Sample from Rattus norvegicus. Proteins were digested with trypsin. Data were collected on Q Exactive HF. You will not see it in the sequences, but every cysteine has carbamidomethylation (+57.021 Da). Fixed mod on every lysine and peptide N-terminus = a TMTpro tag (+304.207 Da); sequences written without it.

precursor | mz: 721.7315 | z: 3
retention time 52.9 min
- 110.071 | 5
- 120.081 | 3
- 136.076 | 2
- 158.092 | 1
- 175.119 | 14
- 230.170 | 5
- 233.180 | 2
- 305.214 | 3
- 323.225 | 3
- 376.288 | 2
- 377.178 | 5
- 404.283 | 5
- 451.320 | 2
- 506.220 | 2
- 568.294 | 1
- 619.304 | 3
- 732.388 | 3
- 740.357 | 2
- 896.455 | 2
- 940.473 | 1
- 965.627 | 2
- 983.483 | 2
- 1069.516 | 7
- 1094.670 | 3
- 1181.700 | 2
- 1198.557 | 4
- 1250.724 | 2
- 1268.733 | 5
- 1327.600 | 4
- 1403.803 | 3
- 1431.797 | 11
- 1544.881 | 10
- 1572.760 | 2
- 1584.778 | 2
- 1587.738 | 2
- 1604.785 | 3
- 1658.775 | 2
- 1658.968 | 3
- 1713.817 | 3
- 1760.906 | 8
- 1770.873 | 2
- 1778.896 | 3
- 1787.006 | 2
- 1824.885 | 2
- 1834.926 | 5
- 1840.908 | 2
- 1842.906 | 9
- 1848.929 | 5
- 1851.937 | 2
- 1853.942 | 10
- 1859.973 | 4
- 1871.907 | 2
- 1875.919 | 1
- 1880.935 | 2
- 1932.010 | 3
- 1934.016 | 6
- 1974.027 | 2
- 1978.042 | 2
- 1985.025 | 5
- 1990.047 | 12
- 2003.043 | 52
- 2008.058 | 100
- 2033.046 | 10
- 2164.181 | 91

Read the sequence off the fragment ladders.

Precursor record: m/z 721.7315 | charge 3+ | neutral mass 2162.173 Da.

y-ion series, C-terminus onward, starting at 19.018 (water plus a proton):
y1 175.119: +156.101 = R
y3 377.178: +202.059 = a gap that could be A + M, or D + S
y4 506.220: +129.042 = E
y5 619.304: +113.084 = L/I
y6 732.388: +113.084 = L/I
y? 1069.516: +337.128 = a stretch of undetermined residues
y? 1198.557: +129.041 = E
y? 1327.600: +129.043 = E
The whole peptide (MH+) lies 835.58 above the last y ion, matching a gap that could be K(+304.21) + V, after taking off the terminal +304.21

Beginning at a proton (1.007), read the b ions from the N-terminus:
b1 404.283: +403.276 = V with the terminal +304.21
b3 965.627: +561.344 = a gap that could be E + K(+304.21)
b4 1094.670: +129.043 = E
b5 1181.700: +87.030 = S
b6 1268.733: +87.033 = S
b7 1431.797: +163.064 = Y
b8 1544.881: +113.084 = L/I
b10 1787.006: +242.125 = a gap that could be E + L/I
Remainder from the last b ion to MH+ minus water: 358.16 = a stretch of undetermined residues

Across the two ladders, b 404.283 to the complement of y 1327.600: 432.30 = K(+304.21)

These steps get as far as VKEESSYLLE{202.059}R, leaving the gaps open. I and L are not distinguished.

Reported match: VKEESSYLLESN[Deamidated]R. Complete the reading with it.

The gap of 202.059 is SN[Deamidated], calculated 202.059.
The peptide's calculated mass is 2162.172 Da.

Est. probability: 0.98
Matched peaks: 136.076 -> imm. Y | 158.092 -> y1-NH3 | 175.119 -> y1 | 305.214 -> cleaved tag | 376.288 -> a1 | 377.178 -> y3 | 404.283 -> b1 | 506.220 -> y4 | 619.304 -> y5 | 732.388 -> y6 | 965.627 -> b3 | 1069.516 -> y9 | 1094.670 -> b4 | 1181.700 -> b5 | 1198.557 -> y10 | 1250.724 -> b6-H2O | 1268.733 -> b6 | 1327.600 -> y11 | 1403.803 -> a7 | 1431.797 -> b7 | 1544.881 -> b8 | 1787.006 -> b10